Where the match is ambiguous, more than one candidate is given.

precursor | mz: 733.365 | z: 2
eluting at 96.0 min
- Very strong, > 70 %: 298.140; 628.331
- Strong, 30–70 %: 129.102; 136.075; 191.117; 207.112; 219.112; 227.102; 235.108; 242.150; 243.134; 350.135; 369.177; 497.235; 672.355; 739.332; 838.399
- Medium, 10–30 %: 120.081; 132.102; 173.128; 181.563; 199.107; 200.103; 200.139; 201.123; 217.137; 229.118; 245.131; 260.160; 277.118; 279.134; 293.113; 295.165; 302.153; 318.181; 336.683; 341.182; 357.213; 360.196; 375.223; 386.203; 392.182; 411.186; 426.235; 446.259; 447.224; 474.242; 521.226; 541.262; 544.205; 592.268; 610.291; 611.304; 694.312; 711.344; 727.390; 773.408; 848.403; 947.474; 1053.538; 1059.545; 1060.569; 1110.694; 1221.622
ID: AFVEYEVPEAAQL 0.99
Molecular formula: C68H100N14O22
Theoretical neutral mass: 1464.7137 Da
Intensity explained: 48%
From protein: Poly(U)-binding-splicing factor PUF60 (PUF60, Q9UHX1)
Position in protein: 173-185
Organism: Homo sapiens
Neutral mass: 1464.715 Da
Stretches of unproven order: A1-F2, P8-A11
Interpreted peaks: 628.331: y6, 298.140: int(PEA), 219.112: b2, 242.150: y2-H2O, 497.235: int(PEAAQ), 243.134: y2-NH3, 739.332: b6, 838.399: b7, 369.177: int(PEAA), 136.075: immonium Y, 191.117: a2, 120.081: immonium F, 260.160: y2, 447.224: b4, 610.291: b5, 611.304: y6-NH3, 392.182: int(VEY), 318.181: b3, 132.102: y1, 521.226: int(VEYE)

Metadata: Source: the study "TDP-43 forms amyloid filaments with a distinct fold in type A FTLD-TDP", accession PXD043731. The origin of the sample is Homo sapiens. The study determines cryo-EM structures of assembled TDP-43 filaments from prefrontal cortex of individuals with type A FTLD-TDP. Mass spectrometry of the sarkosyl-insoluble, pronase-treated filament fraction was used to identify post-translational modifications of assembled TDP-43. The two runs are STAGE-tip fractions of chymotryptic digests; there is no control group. Proteins were proteolysed with chymotrypsin. The instrument in this experiment was Orbitrap Eclipse; ions were fragmented by HCD.